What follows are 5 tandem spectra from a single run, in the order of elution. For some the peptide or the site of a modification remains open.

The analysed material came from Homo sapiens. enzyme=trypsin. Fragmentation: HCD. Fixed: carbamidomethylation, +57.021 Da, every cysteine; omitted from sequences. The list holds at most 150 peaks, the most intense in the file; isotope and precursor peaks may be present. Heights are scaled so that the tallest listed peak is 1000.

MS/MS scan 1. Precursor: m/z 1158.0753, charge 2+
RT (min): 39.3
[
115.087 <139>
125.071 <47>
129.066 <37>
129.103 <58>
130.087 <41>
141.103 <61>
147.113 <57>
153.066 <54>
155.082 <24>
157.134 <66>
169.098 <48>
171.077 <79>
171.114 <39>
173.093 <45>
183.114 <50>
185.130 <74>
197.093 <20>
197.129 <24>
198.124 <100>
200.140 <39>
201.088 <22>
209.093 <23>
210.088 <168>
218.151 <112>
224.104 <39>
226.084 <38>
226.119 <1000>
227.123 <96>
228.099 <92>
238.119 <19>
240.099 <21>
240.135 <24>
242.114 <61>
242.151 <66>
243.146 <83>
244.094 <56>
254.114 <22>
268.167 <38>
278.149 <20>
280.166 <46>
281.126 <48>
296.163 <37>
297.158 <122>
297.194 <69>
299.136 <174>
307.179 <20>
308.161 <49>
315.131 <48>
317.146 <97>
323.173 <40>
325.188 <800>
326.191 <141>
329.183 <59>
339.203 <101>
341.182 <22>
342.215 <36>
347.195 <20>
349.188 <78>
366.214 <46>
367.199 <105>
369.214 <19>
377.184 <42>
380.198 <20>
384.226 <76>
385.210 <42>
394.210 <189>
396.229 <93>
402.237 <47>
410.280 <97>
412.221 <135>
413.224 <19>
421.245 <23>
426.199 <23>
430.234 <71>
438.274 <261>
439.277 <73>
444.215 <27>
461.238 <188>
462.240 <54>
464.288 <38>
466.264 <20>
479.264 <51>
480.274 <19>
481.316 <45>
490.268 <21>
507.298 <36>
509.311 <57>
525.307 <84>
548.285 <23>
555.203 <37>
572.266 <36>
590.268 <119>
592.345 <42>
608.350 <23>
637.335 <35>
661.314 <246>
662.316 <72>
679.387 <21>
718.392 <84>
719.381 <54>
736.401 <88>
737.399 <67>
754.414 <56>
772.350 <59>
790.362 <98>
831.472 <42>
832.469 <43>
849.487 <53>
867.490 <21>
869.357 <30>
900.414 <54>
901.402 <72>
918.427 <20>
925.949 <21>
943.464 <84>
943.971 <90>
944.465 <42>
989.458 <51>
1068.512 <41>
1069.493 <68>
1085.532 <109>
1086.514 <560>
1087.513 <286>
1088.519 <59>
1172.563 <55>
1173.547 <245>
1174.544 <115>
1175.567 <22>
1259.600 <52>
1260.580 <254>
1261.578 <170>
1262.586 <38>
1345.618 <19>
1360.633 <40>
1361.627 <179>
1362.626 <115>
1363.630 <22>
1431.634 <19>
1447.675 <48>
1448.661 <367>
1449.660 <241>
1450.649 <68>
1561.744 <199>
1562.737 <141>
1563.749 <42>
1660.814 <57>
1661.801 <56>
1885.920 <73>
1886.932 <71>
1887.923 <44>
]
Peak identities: 147.113 y1 +K, 218.151 y2 +A, 347.195 y3 +E, 461.238 y4 +N, 661.314 y6 +AE, 790.362 y7 +Q[Deamidated], 918.427 y8 +Q, 989.458 y9 +A, 1086.514 y10 +P, 1173.547 y11 +S, 1260.580 y12 +S, 1361.627 y13 +T, 1448.661 y14 +S, 1561.744 y15 +L, 1660.814 y16 +V, 1885.920 y18 +PQ, 943.464 y18(2+), 171.114 b2 +LG, 430.234 b5 +STA, 754.414 b8 +PQV, 867.490 b9 +L, 129.103 y1-H2O, 130.087 y1-NH3, 200.140 y2-H2O, 329.183 y3-H2O, 444.215 y4-NH3, 572.266 y5-H2O, 772.350 y7-H2O, 900.414 y8-H2O, 901.402 y8-NH3, 1068.512 y10-H2O, 1069.493 y10-NH3, 1431.634 y14-NH3, 240.135 b3-H2O, 341.182 b4-H2O, 412.221 b5-H2O, 637.335 b7-H2O, 736.401 b8-H2O, 849.487 b9-H2O, 402.237 a5, 297.158 internal APQ, 315.131 internal AEN, 317.146 internal GSTA, 325.188 internal PQV, 396.229 internal APQV, 426.199 internal PAQQ[Deamidated], 438.274 internal PQVL, 525.307 internal PQVLS, 326.191 internal PQV+i, 413.224 b5-H2O+i, 439.277 internal PQVL+i, 462.240 y4+i, 662.316 y6+i, 737.399 b8-H2O+i, 943.971 y18(2+)+i, 944.465 y18(2+)+2i, 1087.513 y10+i, 1088.519 y10+2i, 1174.544 y11+i, 1261.578 y12+i, 1262.586 y12+2i, 1362.626 y13+i, 1363.630 y13+2i, 1449.660 y14+i, 1562.737 y15+i, 1563.749 y15+2i, 1886.932 y18+i, 1887.923 y18+2i
Top candidate: LGSTAPQVLSTSSPAQQ[Deamidated]AENEAK [secure, 98%]
Calculated mass: 2314.1288 Da

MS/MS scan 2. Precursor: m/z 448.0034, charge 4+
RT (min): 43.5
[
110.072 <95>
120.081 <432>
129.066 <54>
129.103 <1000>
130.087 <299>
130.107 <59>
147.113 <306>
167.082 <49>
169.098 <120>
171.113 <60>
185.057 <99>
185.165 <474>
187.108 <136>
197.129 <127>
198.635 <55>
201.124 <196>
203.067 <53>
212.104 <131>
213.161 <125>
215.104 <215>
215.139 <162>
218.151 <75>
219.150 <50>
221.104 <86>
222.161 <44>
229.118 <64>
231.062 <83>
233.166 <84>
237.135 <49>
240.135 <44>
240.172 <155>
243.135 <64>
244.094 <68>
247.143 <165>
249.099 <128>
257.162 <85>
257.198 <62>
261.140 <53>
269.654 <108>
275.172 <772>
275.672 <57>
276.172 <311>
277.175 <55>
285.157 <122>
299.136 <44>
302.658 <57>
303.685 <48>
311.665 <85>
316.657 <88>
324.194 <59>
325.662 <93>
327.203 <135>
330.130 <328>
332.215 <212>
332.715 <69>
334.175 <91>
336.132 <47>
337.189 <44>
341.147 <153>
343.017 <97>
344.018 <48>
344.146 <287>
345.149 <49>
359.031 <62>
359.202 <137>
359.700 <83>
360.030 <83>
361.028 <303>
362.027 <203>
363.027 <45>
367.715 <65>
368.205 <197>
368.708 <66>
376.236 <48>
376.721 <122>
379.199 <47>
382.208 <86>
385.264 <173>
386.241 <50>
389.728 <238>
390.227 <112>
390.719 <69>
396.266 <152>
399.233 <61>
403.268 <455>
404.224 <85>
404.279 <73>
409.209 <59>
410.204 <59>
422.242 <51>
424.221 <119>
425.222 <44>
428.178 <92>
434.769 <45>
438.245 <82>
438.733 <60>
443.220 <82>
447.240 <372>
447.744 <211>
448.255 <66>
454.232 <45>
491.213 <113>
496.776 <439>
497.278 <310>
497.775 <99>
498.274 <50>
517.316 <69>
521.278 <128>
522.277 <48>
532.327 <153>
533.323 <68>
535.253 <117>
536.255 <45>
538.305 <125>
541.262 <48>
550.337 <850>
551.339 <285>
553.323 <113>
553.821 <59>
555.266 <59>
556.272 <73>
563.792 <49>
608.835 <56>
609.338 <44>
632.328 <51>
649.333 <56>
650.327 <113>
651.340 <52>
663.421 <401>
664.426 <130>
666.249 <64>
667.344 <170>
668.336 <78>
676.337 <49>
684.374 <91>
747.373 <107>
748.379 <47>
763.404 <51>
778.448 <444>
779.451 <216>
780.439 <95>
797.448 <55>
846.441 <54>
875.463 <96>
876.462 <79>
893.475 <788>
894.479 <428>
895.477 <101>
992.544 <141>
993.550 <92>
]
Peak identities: 147.113 y1 +K, 218.151 y2 +A, 275.172 y3 +G, 403.268 y4 +K, 550.337 y5 +F, 663.421 y6 +L, 332.215 y6(2+), 778.448 y7 +D, 389.728 y7(2+), 893.475 y8 +D, 992.544 y9 +V, 496.776 y9(2+), 553.323 y10(2+) +L, 257.198 b2 +KK, 129.103 b2(2+), 684.374 b6, 797.448 b7 +L, 399.233 b7(2+), 563.792 b10(2+) +VDD, 130.087 y1-NH3, 201.124 y2-NH3, 257.162 y3-H2O, 386.241 y4-NH3, 875.463 y8-H2O, 438.733 y8-NH3(2+), 608.835 y11-H2O(2+), 240.172 b2-NH3, 327.203 b3-NH3, 538.305 b5-NH3, 269.654 b5-NH3(2+), 667.344 b6-NH3, 334.175 b6-NH3(2+), 390.719 b7-NH3(2+), 129.066 internal GA, 185.165 internal LV-CO, 187.108 internal VD-CO, 203.067 internal DD-CO, 212.104 internal PN, 213.161 internal LV, 215.104 internal VD, 215.139 internal EL-CO, 229.118 internal DL, 231.062 internal DD, 243.135 internal EL, 244.094 internal NE, 276.172 internal FK, 299.136 internal SPN, 330.130 internal VDD, 341.147 internal PNE, 344.146 internal DDL, 428.178 internal SPNE, 454.232 internal PNEL, 491.213 internal DDLF, 120.081 immonium F, 277.175 internal FK+i, 332.715 y6(2+)+i, 345.149 internal DDL+i, 390.227 y7(2+)+i, 497.278 y9(2+)+i, 497.775 y9(2+)+2i, 498.274 y9(2+)+3i, 551.339 y5+i, 553.821 y10(2+)+i, 609.338 y11-H2O(2+)+i, 664.426 y6+i, 779.451 y7+i, 876.462 y8-H2O+i, 894.479 y8+i, 895.477 y8+2i, 993.550 y9+i
Top candidate: KKSPNELVDDLFKGAK [secure, 99%]
Calculated mass: 1787.9781 Da

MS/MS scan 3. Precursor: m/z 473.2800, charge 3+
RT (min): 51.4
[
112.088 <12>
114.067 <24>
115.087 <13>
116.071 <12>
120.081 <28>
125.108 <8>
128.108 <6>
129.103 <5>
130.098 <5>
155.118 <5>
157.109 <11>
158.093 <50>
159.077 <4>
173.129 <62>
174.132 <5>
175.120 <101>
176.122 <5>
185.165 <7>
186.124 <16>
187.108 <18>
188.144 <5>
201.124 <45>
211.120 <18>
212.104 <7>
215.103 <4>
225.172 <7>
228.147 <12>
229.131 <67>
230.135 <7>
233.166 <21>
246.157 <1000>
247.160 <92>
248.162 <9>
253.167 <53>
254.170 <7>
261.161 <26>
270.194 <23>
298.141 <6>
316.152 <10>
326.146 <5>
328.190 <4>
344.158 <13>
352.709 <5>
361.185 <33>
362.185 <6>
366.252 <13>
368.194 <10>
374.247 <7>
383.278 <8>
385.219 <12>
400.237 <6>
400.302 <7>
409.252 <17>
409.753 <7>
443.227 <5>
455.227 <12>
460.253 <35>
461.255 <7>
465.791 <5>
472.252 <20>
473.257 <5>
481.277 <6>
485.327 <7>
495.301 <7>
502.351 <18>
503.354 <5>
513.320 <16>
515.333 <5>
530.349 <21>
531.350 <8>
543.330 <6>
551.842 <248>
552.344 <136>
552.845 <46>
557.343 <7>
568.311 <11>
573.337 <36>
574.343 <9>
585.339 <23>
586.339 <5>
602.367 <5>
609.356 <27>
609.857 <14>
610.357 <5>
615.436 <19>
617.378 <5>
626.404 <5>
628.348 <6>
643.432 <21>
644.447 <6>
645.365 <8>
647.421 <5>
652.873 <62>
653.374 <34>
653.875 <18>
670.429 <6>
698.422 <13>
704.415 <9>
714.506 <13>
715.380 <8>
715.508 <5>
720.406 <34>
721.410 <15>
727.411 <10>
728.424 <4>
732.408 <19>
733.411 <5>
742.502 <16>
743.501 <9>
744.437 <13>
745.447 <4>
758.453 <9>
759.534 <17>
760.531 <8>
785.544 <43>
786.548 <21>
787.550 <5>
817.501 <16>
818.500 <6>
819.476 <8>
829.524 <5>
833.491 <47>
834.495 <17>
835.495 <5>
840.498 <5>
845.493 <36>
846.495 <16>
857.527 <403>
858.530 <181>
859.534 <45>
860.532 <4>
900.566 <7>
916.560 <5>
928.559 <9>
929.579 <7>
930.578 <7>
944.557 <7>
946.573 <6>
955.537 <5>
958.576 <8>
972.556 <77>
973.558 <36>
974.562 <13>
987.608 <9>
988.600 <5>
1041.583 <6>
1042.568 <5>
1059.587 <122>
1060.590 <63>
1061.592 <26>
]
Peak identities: 175.120 y1 +R, 246.157 y2 +A, 361.185 y3 +D, 460.253 y4 +V, 573.337 y5 +I, 720.406 y6 +F, 833.491 y7 +L, 495.301 y8(2+) +R, 551.842 y9(2+) +I, 609.356 y10(2+) +D, 652.873 y11(2+) +S, 201.124 b2 +IS, 316.152 b3 +D, 585.339 b5 +IR, 698.422 b6 +L, 845.493 b7 +F, 958.576 b8 +I, 157.109 y1-H2O, 158.093 y1-NH3, 228.147 y2-H2O, 229.131 y2-NH3, 344.158 y3-NH3, 443.227 y4-NH3, 543.330 y9-NH3(2+), 298.141 b3-H2O, 568.311 b5-NH3, 173.129 a2, 557.343 a5, 670.429 a6, 817.501 a7, 930.578 a8, 187.108 internal VD-CO, 215.103 internal VD, 233.166 internal LF-CO, 261.161 internal LF, 270.194 internal IR, 328.190 internal IVD, 374.247 internal LFI, 383.278 internal IRL, 385.219 internal DIR, 472.252 internal SDIR, 530.349 internal IRLF, 112.088 immonium R-NH3, 120.081 immonium F, 174.132 a2+i, 176.122 y1+i, 230.135 y2-NH3+i, 247.160 y2+i, 248.162 y2+2i, 362.185 y3+i, 461.255 y4+i, 473.257 internal SDIR+i, 531.350 internal IRLF+i, 552.344 y9(2+)+i, 552.845 y9(2+)+2i, 574.343 y5+i, 586.339 b5+i, 609.857 y10(2+)+i, 610.357 y10(2+)+2i, 653.374 y11(2+)+i, 653.875 y11(2+)+2i, 721.410 y6+i, 818.500 a7+i, 834.495 y7+i, 835.495 y7+2i, 846.495 b7+i
Top candidate: ISDIRLFIVDAR [secure, 99%]
Calculated mass: 1416.8089 Da

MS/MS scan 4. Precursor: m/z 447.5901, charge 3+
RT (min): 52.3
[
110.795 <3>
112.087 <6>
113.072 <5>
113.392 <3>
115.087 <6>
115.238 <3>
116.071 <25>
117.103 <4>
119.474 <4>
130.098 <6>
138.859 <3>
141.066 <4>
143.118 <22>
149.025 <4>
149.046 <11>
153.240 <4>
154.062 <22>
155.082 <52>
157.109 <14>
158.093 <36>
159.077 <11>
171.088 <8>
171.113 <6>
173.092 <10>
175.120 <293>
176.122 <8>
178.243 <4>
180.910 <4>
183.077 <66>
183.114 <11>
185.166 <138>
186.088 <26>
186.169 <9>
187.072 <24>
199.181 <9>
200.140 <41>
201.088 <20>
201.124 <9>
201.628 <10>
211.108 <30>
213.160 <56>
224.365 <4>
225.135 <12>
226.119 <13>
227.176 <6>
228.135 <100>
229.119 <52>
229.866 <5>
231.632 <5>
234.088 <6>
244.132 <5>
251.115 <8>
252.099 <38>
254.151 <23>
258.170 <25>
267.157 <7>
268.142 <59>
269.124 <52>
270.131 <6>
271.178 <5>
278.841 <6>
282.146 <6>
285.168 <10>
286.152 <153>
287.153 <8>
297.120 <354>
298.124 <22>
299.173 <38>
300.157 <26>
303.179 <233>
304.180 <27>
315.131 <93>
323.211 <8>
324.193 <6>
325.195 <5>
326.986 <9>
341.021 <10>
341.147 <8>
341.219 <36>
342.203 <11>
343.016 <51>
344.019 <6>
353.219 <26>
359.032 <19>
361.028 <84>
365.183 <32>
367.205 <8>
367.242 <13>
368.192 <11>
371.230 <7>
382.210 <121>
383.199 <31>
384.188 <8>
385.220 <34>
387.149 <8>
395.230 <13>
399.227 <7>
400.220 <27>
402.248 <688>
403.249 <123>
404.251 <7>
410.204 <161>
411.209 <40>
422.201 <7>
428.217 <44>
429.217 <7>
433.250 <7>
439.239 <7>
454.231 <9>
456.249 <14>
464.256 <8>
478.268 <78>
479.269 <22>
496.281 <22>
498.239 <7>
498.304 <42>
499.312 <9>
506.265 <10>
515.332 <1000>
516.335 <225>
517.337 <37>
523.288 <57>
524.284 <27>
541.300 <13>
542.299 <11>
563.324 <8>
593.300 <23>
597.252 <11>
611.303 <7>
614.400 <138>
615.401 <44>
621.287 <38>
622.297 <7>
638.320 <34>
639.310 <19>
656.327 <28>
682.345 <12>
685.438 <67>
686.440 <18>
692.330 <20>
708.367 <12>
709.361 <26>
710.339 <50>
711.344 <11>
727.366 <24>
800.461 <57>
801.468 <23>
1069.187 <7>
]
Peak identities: 175.120 y1 +R, 303.179 y2 +Q, 402.248 y3 +V, 201.628 y3(2+), 515.332 y4 +I, 258.170 y4(2+), 614.400 y5 +V, 685.438 y6 +A, 800.461 y7 +N[Deamidated], 201.088 b2 +EA, 315.131 b3 +N, 428.217 b4 +L, 541.300 b5 +L, 656.327 b6 +N[Deamidated], 727.366 b7 +A, 157.109 y1-H2O, 158.093 y1-NH3, 285.168 y2-H2O, 286.152 y2-NH3, 385.220 y3-NH3, 498.304 y4-NH3, 183.077 b2-H2O, 297.120 b3-H2O, 410.204 b4-H2O, 523.288 b5-H2O, 638.320 b6-H2O, 709.361 b7-H2O, 710.339 b7-NH3, 173.092 a2, 400.220 a4, 143.118 internal AV-CO, 159.077 internal N[Deamidated]A-CO, 171.113 internal AV, 185.166 internal VI-CO, 186.088 internal AN, 187.072 internal N[Deamidated]A, 199.181 internal LL-CO, 200.140 internal NL-CO, 201.124 internal LN[Deamidated]-CO, 213.160 internal VI, 227.176 internal LL, 228.135 internal NL, 229.119 internal LN[Deamidated], 299.173 internal ANL, 300.157 internal LN[Deamidated]A, 341.219 internal NLL, 342.203 internal LLN[Deamidated], 399.227 internal LN[Deamidated]AV, 456.249 internal NLLN[Deamidated], 112.087 immonium R-NH3, 176.122 y1+i, 186.169 internal VI-CO+i, 287.153 y2-NH3+i, 298.124 b3-H2O+i, 304.180 y2+i, 403.249 y3+i, 404.251 y3+2i, 411.209 b4-H2O+i, 429.217 b4+i, 499.312 y4-NH3+i, 516.335 y4+i, 517.337 y4+2i, 615.401 y5+i, 686.440 y6+i, 711.344 b7-NH3+i, 801.468 y7+i
Top candidate: EANLLN[Deamidated]AVIVQR [secure, 99%]
Calculated mass: 1339.7460 Da

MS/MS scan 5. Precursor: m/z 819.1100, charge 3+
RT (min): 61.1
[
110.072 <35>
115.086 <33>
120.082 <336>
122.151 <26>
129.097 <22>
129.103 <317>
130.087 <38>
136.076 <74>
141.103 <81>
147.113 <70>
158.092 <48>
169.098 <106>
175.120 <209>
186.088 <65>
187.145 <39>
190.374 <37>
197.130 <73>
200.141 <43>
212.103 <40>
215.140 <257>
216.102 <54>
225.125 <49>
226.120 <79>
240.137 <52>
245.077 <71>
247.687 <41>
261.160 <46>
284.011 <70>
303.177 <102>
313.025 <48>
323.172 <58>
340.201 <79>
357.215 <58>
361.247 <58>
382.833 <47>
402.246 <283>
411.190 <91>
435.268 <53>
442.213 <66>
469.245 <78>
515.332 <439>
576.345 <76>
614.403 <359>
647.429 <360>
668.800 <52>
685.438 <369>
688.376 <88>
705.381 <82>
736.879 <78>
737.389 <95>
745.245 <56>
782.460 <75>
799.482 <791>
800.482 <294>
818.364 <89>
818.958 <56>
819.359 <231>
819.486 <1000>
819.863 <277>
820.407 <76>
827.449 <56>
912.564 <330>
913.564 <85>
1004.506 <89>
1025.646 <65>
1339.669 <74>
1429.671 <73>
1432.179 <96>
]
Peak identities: 175.120 y1 +R, 303.177 y2 +Q, 402.246 y3 +V, 515.332 y4 +I, 614.403 y5 +V, 685.438 y6 +A, 799.482 y7 +N, 912.564 y8 +L, 1025.646 y9 +L, 158.092 y1-NH3, 782.460 y7-NH3, 225.125 b2-H2O, 411.190 b4-H2O, 215.140 a2, 186.088 internal NA, 245.077 internal DE, 800.482 y7+i, 913.564 y8+i
Top candidate: ELADESQTLKEAN[Deamidated]LLNAVIVQR [uncertain, 40%]; ELADESQTLKEANLLNAVIVQR isolated at M+1 [outside chance, 25%]; ELADESQ[Deamidated]TLKEANLLNAVIVQR [outside chance, 25%]